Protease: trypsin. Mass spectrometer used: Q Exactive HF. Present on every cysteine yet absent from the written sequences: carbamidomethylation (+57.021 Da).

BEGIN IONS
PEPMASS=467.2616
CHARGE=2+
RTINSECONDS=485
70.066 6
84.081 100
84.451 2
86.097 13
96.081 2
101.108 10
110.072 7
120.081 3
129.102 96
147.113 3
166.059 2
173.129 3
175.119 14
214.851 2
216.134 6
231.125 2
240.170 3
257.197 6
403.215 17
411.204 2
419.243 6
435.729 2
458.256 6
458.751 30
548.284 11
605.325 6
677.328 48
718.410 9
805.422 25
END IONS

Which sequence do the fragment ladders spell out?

The precursor has m/z 467.2616 and charge 2+, which gives a neutral mass of 932.509 Da.

Series: y; read from: C-terminus; start: water plus a proton (19.018):
y1 175.119: +156.101 = R
y3 419.243: +244.124 = maybe F + P, or L/I + M; order not shown
y4 548.284: +129.041 = E
y5 677.328: +129.044 = E
y6 805.422: +128.094 = K
From the final y ion to the whole peptide (MH+): 128.09 = K

Together the steps give KKEE[244.124 Da]R, with each open stretch written as its mass.

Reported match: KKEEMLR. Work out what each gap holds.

244.124: ML, 244.125 by calculation
The whole peptide comes to 932.511 Da, against 932.509 measured.

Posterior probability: 98%
Interpreted peaks: 84.081 imm. K-NH3, 86.097 imm. L/I, 101.108 a1, 175.119 y1, 240.170 b2-NH3, 257.197 b2, 403.215 y6++, 419.243 y3, 458.256 parent-H2O++, 458.751 parent-NH3++, 548.284 y4, 677.328 y5, 805.422 y6